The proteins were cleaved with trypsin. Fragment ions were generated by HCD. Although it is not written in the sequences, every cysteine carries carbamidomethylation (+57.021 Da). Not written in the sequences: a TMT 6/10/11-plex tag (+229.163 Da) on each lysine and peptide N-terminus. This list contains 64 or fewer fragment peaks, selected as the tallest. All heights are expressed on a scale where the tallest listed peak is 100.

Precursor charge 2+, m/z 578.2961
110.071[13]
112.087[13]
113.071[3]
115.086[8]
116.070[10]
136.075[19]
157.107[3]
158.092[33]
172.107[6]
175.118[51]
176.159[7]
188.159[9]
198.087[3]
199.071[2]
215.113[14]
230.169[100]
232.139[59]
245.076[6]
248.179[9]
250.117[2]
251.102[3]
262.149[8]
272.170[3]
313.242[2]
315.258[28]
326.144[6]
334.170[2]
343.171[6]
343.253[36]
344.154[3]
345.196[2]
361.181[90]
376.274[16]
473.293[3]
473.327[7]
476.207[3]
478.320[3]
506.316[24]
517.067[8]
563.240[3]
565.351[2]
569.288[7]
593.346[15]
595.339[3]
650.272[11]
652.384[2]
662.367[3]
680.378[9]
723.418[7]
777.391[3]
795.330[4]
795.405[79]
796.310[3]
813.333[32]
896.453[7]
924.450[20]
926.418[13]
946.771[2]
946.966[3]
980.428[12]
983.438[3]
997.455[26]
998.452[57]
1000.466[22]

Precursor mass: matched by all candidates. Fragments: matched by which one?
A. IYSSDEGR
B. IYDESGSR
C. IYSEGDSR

Answer: A (IYSSDEGR). Matches among the b and y ions: 13 for A, 6 for B and 8 for C.

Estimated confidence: firm
Fragment assignments: y1 175.118, y2 232.139, y3 361.181, y4 476.207, y5 563.240, y6 650.272, y7 813.333, b1 343.253, b2 506.316, b3 593.346, b4 680.378, b5 795.405, b6 924.450, y1-H2O 157.107, y1-NH3 158.092, y2-NH3 215.113, y3-H2O 343.171, y3-NH3 344.154, y7-H2O 795.330, y7-NH3 796.310, b4-H2O 662.367, b5-H2O 777.391, a1 315.258, a2 478.320, a3 565.351, a4 652.384, a6 896.453, p-H2O^2 569.288, internal-DE 245.076, internal-YS 251.102, imm(R-NH3) 112.087, imm(Y) 136.075, cleaved tag 230.169